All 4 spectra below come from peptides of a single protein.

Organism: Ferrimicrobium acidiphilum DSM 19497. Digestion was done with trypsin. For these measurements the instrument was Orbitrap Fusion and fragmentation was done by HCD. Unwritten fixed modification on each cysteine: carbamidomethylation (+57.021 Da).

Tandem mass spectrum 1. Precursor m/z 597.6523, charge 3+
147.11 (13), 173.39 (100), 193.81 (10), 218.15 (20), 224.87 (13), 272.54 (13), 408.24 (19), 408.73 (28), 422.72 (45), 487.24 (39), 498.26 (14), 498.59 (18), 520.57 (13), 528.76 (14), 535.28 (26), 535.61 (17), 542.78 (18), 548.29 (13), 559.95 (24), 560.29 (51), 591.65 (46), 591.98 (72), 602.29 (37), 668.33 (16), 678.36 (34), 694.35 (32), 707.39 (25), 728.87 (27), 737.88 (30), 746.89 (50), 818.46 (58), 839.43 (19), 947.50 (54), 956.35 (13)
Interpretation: LGQHGTIHETEIASVAK
Probability correct: 0.99
Annotation: parent-NH3(3+) 591.98 | y8 818.46 | y9 947.50 | y14(2+) 746.89 | parent-H2O(3+) 591.65 | b8(2+) 422.72 | b9(2+) 487.24 | b11(2+) 602.29 | y13(2+) 678.36 | b13(2+) 694.35 | b14(2+) 737.88 | b14-H2O(2+) 728.87 | b7 707.39 | y16(3+) 559.95 | y2 218.15 | y16(2+) 839.43 | y10(2+) 542.78 | b10-H2O(2+) 528.76 | y14(3+) 498.26 | y1 147.11

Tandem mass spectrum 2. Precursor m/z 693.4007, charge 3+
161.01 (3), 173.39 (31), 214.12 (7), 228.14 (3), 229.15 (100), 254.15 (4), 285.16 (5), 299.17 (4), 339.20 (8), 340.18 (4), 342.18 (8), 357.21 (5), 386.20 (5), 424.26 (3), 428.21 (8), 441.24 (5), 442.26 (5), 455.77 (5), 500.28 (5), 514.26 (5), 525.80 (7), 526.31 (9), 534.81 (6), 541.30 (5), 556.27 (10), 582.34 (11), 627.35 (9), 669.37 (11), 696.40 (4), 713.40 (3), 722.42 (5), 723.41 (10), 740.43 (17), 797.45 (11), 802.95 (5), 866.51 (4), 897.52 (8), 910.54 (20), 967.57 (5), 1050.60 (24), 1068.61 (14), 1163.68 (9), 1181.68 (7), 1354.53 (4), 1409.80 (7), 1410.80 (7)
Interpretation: LGQSQLLGLGTILDVGGVQPL
Probability correct: 0.99
Annotation: y2 229.15 | b11-H2O 1050.60 | b9 910.54 | b7 740.43 | b11 1068.61 | b8 797.45 | b7-NH3 723.41 | b12-H2O 1163.68 | b6 627.35 | internal-GGVQ 342.18 | y9 897.52 | y3-H2O 339.20 | b14 iso1 1410.80 | b14 1409.80 | b12 1181.68 | internal-VGG 214.12 | y3 357.21 | internal-GVQ 285.16 | b10 967.57 | b5 514.26 | b7-H2O 722.42 | b4 386.20 | b3 299.17 | y3-NH3 340.18 | internal-VQ 228.14

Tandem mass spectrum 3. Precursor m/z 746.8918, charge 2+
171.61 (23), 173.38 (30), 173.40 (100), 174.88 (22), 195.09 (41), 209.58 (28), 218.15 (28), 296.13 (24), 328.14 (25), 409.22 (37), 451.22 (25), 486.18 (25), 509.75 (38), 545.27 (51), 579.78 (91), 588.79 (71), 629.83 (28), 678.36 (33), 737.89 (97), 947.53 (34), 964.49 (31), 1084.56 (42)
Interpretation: HGTIHETEIASVAK
Probability correct: 0.99
Annotation: parent-H2O(2+) 737.89 | b11-H2O(2+) 579.78 | b11(2+) 588.79 | b10(2+) 545.27 | y10 1084.56 | b2 195.09 | b9(2+) 509.75 | b4 409.22 | y13(2+) 678.36 | y2 218.15 | b3 296.13

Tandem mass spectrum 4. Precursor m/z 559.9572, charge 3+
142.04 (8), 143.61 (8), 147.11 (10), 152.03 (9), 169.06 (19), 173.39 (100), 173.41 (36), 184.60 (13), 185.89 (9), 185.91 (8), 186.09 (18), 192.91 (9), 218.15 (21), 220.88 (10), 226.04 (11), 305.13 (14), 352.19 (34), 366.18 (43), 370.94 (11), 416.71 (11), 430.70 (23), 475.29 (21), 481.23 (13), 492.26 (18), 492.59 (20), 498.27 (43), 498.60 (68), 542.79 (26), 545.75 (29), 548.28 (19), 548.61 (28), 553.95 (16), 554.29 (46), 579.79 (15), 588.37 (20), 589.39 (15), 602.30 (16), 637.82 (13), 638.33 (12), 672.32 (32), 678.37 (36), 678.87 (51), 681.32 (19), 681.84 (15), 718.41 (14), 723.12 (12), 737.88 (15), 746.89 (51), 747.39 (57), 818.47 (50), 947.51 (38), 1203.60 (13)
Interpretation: GQHGTIHETEIASVAK
Probability correct: 0.99
Annotation: y14(3+) iso1 498.60 | y14(2+) iso1 747.39 | y14(2+) 746.89 | y13(2+) iso1 678.87 | y8 818.47 | parent-NH3(3+) 554.29 | y14(3+) 498.27 | b7(2+) 366.18 | y9 947.51 | y13(2+) 678.37 | b13-H2O(2+) 672.32 | b10(2+) 545.75 | y10(2+) 542.79 | b8(2+) 430.70 | y5 475.29 | y2 218.15 | y6 588.37 | b2-NH3 169.06 | b13(2+) 681.32 | b2 186.09 | parent-H2O(3+) 553.95 | y14-H2O(2+) 737.88 | b3-H2O 305.13 | b12(2+) 637.82 | b9(2+) 481.23 | y1 147.11

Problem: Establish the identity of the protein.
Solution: D-alanyl-D-alanine carboxypeptidase (FEAC_08450, A0A0D8FWD0).

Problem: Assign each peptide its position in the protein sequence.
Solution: LGQHGTIHETEIASVAK (92-108), GQHGTIHETEIASVAK (93-108), HGTIHETEIASVAK (95-108), LGQSQLLGLGTILDVGGVQPL (289-309).

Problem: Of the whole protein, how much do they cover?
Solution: The protein has 421 residues and they cover 38 of them (9%).